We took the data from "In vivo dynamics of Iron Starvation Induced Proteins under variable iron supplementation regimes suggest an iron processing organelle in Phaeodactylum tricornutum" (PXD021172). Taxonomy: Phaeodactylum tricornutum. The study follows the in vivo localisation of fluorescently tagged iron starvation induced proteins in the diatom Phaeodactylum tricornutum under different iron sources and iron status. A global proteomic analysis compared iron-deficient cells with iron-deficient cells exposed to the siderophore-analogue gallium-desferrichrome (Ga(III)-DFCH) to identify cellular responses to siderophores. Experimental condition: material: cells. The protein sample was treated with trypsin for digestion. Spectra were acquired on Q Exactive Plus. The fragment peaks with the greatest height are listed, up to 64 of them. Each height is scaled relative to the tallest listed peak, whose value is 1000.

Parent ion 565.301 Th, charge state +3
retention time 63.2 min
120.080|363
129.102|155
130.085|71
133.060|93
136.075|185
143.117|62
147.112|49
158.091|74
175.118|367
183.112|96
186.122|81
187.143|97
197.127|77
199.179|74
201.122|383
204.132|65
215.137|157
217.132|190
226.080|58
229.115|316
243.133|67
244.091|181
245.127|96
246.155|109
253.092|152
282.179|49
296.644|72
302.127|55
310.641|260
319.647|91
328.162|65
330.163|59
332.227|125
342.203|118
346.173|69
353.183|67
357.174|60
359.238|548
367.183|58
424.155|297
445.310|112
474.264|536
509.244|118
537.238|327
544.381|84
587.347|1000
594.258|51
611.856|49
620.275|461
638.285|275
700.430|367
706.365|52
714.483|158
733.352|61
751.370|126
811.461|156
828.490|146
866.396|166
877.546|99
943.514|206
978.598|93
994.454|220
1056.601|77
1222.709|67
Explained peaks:
175.118,y1 +R
246.155,y2 +A
359.238,y3 +I
474.264,y4 +D
587.347,y5 +I
700.430,y6 +I
828.490,y7 +Q
943.514,y8 +D
1056.601,y9 +L
253.092,b2 +HD
424.155,b4 +GN
537.238,b5 +L
638.285,b6 +T
319.647,b6++
751.370,b7 +L
866.396,b8 +D
994.454,b9 +Q
158.091,y1-NH3
342.203,y6-NH3++
811.461,y7-NH3
620.275,b6-H2O
310.641,b6-H2O++
733.352,b7-H2O
367.183,b7-H2O++
509.244,a5
187.143,internal-LT-CO
197.127,internal-LT-H2O
201.122,internal-LD-CO
215.137,internal-LT
229.115,internal-LD
244.091,internal-DQ
330.163,internal-TLD
357.174,internal-LDQ
Possible peptides:
1. HDGNLTLDQIIDIAR, 99%
Monoisotopic mass: 1692.8795 Da
Intensity explained: 72%
From protein: 60S ribosomal protein L12 (PTTT1_LOCUS18237, A0A8J9TB18)
Residues: 99-113